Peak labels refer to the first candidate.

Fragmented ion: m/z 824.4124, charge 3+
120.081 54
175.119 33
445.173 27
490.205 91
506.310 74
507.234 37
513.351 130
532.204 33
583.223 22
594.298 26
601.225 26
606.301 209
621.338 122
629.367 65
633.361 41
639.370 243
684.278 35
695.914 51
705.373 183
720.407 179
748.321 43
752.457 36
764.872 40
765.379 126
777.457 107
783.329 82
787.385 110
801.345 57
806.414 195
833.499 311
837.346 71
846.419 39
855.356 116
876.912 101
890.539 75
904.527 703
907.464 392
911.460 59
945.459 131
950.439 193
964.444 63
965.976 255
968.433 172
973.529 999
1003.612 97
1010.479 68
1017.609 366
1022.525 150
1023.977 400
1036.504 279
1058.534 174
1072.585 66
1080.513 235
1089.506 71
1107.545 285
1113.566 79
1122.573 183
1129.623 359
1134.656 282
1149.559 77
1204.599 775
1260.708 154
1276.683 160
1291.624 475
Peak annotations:
175.119  y1 +R
507.234  y3 +W(+31.99)N
606.301  y4 +V
705.373  y5 +V
806.414  y6 +T
907.464  y7 +T
1036.504  y8 +E
1107.545  y9 +A
1204.599  y10 +P
1291.624  y11 +S
855.356  b8
968.433  b9 +I
490.205  y3-NH3
594.298  y10-NH3 2+
445.173  b4-H2O
532.204  b5-H2O
837.346  b8-H2O
950.439  b9-H2O
120.081  imm F
Peptide candidates: {"EADFSSFAILVSPAETTVVW(+31.99)NR": "90%"}
Theoretical neutral mass: 2470.2016 Da
Explained intensity: 33%
Cleavages seen: 12 of 21
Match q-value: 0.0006
Stretches of unproven order: E1-A8, L10-V11, W20-N21

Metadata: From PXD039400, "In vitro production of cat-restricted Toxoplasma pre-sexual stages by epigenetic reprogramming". Species in the dataset: Homo sapiens and Toxoplasma gondii RH. The sample: strain: RH AP2XII-1 mAID / AP2XI-2 mAID; material: infected human foreskin fibroblast cells; genotype: AP2XII-1 and AP2XI-2 conditional double knockdown (auxin-inducible degron); treatment: indole-3-acetic acid (AP2 depletion); time: 48 h; medium: DMEM with 10% fetal bovine serum. Enzymatic digestion was performed using trypsin. Acquisition instrument: Q Exactive HF.